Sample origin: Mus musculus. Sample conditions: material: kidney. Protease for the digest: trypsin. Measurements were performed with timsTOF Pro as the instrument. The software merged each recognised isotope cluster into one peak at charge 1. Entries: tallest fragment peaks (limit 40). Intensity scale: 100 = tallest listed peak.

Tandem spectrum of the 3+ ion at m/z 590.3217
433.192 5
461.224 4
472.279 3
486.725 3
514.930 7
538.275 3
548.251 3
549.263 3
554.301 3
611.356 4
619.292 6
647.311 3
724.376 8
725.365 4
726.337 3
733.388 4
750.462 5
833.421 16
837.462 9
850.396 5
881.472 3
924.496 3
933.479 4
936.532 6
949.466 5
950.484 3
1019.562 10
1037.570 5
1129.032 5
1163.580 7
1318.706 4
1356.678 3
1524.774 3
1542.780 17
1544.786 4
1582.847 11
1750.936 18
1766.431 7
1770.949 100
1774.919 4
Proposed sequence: LLSHC(cam)LLVTLASHHPA (prob. 0.99)
Monoisotopic mass: 1767.9454 Da
Precursor mass error: -1.2 ppm
Explained intensity: 37%
Bonds covered: 10 of 15
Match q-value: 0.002
Observed mass: 1767.943 Da
Residues whose order the peaks leave open: S3-H4, C5-L6, P15-A16
Fragment matches: y4 at 461.224; y5 at 548.251; y6 at 619.292; y8 at 833.421; y12 at 1318.706; y14 at 1542.780; y14(3+) at 514.930; b6 at 724.376; b7 at 837.462; b8 at 936.532; b9 at 1037.570; b11(2+) at 611.356; b14 at 1582.847; y14-18 at 1524.774; b9-18 at 1019.562; int(ASHH) at 433.192